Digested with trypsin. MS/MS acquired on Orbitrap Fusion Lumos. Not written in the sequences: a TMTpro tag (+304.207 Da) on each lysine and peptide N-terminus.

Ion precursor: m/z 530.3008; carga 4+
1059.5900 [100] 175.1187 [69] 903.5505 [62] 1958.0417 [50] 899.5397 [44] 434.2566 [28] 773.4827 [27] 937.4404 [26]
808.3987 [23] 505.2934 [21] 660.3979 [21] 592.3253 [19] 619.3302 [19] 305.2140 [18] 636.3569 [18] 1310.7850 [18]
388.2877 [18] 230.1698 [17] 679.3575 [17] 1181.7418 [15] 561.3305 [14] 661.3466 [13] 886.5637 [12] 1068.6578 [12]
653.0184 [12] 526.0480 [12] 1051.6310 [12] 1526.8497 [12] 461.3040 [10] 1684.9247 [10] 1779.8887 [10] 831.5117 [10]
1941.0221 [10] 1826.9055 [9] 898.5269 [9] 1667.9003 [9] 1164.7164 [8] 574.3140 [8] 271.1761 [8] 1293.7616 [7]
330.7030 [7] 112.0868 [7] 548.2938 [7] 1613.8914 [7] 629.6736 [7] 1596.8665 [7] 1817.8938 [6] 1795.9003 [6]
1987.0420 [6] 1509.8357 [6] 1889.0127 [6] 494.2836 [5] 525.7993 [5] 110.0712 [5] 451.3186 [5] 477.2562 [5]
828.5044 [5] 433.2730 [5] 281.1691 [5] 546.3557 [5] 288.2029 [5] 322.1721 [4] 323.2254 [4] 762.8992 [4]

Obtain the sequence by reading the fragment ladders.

The uncharged mass of the precursor at m/z 530.3008 (4+) is 2117.174 Da.

y-ion ladder, read starting at the C-terminus, from H2O plus a proton (19.018):
y1 175.1187: +156.1009 = R
y3 494.2836: +319.1649 = a gap that fits R + Y (order open)
y5 636.3569: +142.0733 = tentatively A + A
y6 1068.6578: +432.3009 = K(+304.21)
y7 1181.7418: +113.0840 = L/I
y8 1310.7850: +129.0432 = E
y10 1526.8497: +216.0647 = a gap that fits D + T, or E + S (order open)
y11 1613.8914: +87.0417 = S
y12 1684.9247: +71.0333 = A
The gap from the last y ion to the whole peptide (MH+) is 433.26, which corresponds to E with the terminal +304.21

b series (read from the N-terminus; start 1.007, a proton):
b1 434.2566: +433.2493 = E with the terminal +304.21
b2 505.2934: +71.0368 = A
b3 592.3253: +87.0319 = S
b4 679.3575: +87.0322 = S
b5 808.3987: +129.0412 = E
b6 937.4404: +129.0417 = E

What the steps support is EASSEELK(142.0733 Da)(319.1649 Da)R; they leave the rest open. Read L as L or I.

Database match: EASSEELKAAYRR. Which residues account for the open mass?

142.0733 Da is AA, whose residues add up to 142.074.
319.1649 Da is YR, whose residues add up to 319.164.
Calculated mass 2117.173 Da; observed 2117.174 Da.

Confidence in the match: high, 99%
Peaks accounted for: 112.0868 R-NH3 immonium | 175.1187 y1 | 305.2140 tag ion | 434.2566 b1 | 477.2562 y3-NH3 | 494.2836 y3 | 505.2934 b2 | 525.7993 prec-H2O++++ | 526.0480 prec-NH3++++ | 548.2938 y4-NH3 | 574.3140 b3-H2O | 592.3253 b3 | 619.3302 y5-NH3 | 636.3569 y5 | 661.3466 b4-H2O | 679.3575 b4 | 808.3987 b5 | 937.4404 b6 | 1051.6310 y6-NH3 | 1059.5900 prec++ | 1068.6578 y6 | 1164.7164 y7-NH3 | 1181.7418 y7 | 1293.7616 y8-NH3 | 1310.7850 y8 | 1509.8357 y10-NH3 | 1526.8497 y10 | 1596.8665 y11-NH3 | 1613.8914 y11 | 1667.9003 y12-NH3 | 1684.9247 y12